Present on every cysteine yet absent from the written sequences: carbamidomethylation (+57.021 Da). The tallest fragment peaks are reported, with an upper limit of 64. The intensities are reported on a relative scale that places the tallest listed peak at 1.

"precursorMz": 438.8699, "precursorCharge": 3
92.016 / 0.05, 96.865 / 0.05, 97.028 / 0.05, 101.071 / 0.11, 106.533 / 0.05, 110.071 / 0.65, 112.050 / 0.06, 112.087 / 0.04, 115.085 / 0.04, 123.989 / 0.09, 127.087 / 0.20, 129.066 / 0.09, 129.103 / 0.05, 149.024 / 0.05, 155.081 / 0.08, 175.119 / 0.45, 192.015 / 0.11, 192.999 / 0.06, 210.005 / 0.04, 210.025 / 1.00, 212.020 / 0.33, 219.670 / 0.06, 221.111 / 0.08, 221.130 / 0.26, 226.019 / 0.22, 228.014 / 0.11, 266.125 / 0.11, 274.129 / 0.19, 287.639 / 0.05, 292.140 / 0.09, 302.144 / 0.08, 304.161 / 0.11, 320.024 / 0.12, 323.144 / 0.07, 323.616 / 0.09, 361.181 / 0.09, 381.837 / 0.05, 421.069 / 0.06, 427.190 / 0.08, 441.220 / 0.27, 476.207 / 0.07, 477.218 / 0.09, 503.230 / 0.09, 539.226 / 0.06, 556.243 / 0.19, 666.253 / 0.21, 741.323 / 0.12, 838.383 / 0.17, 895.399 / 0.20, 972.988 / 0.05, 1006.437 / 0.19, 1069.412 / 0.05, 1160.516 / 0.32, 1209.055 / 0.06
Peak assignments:
ion	m/z
y1	175.119
y2	304.161
y3	441.220
y3^2	221.111
y4	556.243
y6	741.323
y7	838.383
y8	895.399
y10	1160.516
b2	155.081
b3	292.140
b5	477.218
b6^2	287.639
y9-NH3	1006.437
y9-H2O^2	503.230
b3-H2O	274.129
a2	127.087
internal HQ	266.125
internal HQG	323.144
imm. Q	101.071
imm. H	110.071
imm. R-NH3	112.087
Possible peptides:
#1 GPHQGPGQDHER 0.99
Modifications: none
Monoisotopic mass: 1313.5861 Da
Intensity explained: 50%
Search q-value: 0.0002
Taxon: Mus musculus
Order not shown by the fragments: G1-P2, G7-Q8

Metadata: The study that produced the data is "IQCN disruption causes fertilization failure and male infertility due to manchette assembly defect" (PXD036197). Organism: Mus musculus. Experimental condition: strain: C57BL/6J; material: testis; time: 8 weeks of age; extract: calmodulin immunoprecipitation eluate. Peptides were produced with trypsin as the protease. Acquisition was done on Q Exactive HF. Peaks come from MaxQuant's processed lists, in which most multiply charged fragments are given as 1+.